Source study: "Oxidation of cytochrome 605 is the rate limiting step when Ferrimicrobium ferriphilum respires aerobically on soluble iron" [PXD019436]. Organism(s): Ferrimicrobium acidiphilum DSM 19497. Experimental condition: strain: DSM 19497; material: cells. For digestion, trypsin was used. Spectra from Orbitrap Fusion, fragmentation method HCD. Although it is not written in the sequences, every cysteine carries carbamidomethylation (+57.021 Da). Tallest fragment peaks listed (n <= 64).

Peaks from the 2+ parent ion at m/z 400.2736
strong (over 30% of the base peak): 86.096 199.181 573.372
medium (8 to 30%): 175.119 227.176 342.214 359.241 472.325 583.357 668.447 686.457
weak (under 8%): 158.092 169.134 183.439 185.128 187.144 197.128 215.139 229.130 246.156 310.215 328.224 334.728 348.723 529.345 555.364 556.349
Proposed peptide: ILTILAR
Estimated confidence: 99%
Close rivals: none
Precursor mass error: -0.1 ppm
Share of listed intensity explained: 95%
Backbone bonds with an ion: 6 of 6
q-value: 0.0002
Protein: DNA mismatch repair protein MutS (mutS, A0A0D8FYD8)
Location: 260-266
Observed mass: 798.533 Da
Residues whose order the peaks leave open: none
Fragment annotation: 86.096 [Imm-L/I], 158.092 [y1-NH3], 175.119 [y1], 185.128 [int LA], 187.144 [int LT-CO], 197.128 [int LT-H2O], 199.181 [a2], 215.139 [int LT], 227.176 [b2], 229.130 [y2-NH3], 246.156 [y2], 310.215 [b3-H2O], 328.224 [b3], 334.728 [y6-H2O^2], 342.214 [y3-NH3], 359.241 [y3], 472.325 [y4], 555.364 [y5-H2O], 556.349 [y5-NH3], 573.372 [y5], 668.447 [y6-H2O], 686.457 [y6]